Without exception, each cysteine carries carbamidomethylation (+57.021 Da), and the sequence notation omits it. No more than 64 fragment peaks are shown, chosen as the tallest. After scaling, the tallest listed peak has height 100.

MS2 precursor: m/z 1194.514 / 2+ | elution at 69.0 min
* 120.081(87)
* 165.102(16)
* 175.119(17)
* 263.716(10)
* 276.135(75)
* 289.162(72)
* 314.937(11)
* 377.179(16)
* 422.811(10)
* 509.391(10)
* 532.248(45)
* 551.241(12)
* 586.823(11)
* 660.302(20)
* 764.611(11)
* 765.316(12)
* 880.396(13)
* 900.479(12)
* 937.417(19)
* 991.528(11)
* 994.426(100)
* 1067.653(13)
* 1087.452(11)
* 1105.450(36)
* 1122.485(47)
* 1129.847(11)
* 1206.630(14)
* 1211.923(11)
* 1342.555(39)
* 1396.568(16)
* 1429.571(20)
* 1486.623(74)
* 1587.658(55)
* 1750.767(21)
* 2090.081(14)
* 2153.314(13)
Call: FQTSSSYTGSGYQGGGYQQDNR
Conf.: 99%
Next best: -
Mods: none
Calculated monoisotopic mass: 2387.0050 Da
Protein match: Protein FAM98A (FAM98A, Q8NCA5)
Organism: Homo sapiens
Precursor neutral mass: 2387.013 Da
What each peak is: y(9) (994.426), imm. F (120.081), b(2) (276.135), y(14) (1486.623), y(2) (289.162), y(15) (1587.658), y(10) (1122.485), y(4) (532.248), y(12) (1342.555), y(10)-NH3 (1105.450), y(16) (1750.767), y(5) (660.302), y(8) (937.417), y(1) (175.119), b(3) (377.179), y(7) (880.396), b(5) (551.241)

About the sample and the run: Taxon: Homo sapiens. The sample: material: cultured cells; method: SILAC triplex (light, medium, heavy), Q Exactive HCD DDA; mixed cell types: embryonic stem cells, embryonic stem cell-derived MSC, bone marrow-derived MSC; extract: nuclear protein fraction; fraction: 5. Fragmentation used: HCD.